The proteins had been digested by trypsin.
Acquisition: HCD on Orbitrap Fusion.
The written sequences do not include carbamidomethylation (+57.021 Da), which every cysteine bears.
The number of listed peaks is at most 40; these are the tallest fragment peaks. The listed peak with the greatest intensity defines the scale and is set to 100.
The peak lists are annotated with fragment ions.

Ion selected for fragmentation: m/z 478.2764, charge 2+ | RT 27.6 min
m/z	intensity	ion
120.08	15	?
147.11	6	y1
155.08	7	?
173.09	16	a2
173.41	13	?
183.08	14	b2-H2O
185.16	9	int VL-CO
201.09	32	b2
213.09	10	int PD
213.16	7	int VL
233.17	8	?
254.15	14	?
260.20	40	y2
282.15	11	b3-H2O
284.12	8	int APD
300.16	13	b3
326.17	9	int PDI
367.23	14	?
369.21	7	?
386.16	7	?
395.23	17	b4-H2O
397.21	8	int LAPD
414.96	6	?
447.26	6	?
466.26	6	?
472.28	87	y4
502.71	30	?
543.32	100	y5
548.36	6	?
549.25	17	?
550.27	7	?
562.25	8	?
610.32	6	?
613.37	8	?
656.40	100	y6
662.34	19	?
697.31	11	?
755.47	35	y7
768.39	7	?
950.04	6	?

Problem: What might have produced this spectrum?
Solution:
* EAVLAPDIK, probability 99%

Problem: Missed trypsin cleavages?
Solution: No.

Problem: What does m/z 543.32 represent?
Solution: The ion y5 gives the peak at m/z 543.32; it corresponds to the last 5 residues (APDIK), charge 1+.